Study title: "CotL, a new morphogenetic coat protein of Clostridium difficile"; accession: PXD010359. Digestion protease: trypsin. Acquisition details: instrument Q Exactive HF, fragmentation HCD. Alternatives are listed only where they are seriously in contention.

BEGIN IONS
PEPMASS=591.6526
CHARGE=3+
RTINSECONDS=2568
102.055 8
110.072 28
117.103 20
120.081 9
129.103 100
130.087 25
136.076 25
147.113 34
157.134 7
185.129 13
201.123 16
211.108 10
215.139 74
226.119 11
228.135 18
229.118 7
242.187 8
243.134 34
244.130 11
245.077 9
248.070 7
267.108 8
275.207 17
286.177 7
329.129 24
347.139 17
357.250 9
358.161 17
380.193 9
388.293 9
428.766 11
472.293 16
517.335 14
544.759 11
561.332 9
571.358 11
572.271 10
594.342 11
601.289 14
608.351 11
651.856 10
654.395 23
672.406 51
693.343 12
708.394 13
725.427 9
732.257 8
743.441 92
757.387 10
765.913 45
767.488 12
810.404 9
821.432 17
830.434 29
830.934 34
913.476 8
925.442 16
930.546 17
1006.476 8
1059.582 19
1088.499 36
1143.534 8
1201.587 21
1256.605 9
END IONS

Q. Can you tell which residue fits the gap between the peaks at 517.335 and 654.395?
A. That is a gap of 137.060, so it matches histidine (H) (residue mass 137.059).

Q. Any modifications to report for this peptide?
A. No, none.

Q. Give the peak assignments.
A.
m/z 147.113: y1
m/z 275.207: y2
m/z 388.293: y3
m/z 517.335: y4
m/z 654.395: y5
m/z 930.546: y7
m/z 1059.582: y8
m/z 594.342: y9++
m/z 651.856: y10++
m/z 708.394: y11++
m/z 765.913: y12++
m/z 830.434: y13++
m/z 243.134: b2
m/z 358.161: b3
m/z 1006.476: b8
m/z 129.103: y1-H2O
m/z 130.087: y1-NH3
m/z 821.432: y13-H2O++
m/z 215.139: a2
m/z 201.123: int(DL-CO)
m/z 229.118: int(DL)
m/z 242.187: int(LK)
m/z 244.130: int(DK)
m/z 245.077: int(ED)
m/z 267.108: int(HE)
m/z 380.193: int(LHE)
m/z 102.055: imm E
m/z 110.072: imm H
m/z 136.076: imm Y
m/z 830.934: y13++ M+1

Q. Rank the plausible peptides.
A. IEDLDKEYLHELKK
Reliability: 99%